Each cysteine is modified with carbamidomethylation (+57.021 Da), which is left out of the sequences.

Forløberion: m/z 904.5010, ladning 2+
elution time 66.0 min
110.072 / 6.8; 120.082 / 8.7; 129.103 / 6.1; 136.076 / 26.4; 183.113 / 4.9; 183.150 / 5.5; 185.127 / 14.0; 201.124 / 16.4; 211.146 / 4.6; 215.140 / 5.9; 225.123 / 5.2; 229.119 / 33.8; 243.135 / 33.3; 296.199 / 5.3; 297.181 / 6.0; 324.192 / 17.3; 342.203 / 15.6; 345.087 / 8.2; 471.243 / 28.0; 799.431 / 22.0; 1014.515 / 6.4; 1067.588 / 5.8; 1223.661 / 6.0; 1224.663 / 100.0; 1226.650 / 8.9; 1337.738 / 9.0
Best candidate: EVIELPLTNPELFQR(+10) (prob. 0.99)
Modifications: a heavy SILAC label on R15; Elemental formula: C76[13C]6H132N16[15N]4O25; Theoretical neutral mass: 1806.9755 Da; Protein: 26S proteasome regulatory subunit 10B (PSMC6, P62333); Protein positions: 147-161
Ions assigned: y1 = 185.127 | y6 = 799.431 | y8 = 1014.515 | y10 = 1224.663 | y11 = 1337.738 | b2 = 229.119 | b3 = 342.203 | b4 = 471.243 | b3-H2O = 324.192 | a2 = 201.124 | internal-LP-CO = 183.150 | internal-LP = 211.146 | internal-LT = 215.140 | internal-IE-H2O = 225.123 | internal-IE = 243.135 | immonium F = 120.082

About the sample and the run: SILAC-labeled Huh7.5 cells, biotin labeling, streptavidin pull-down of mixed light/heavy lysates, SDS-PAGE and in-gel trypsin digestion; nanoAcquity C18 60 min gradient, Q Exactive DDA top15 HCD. Digestion of the proteins employed trypsin. Mass spectrometer: Q Exactive. Fragmentation method: HCD.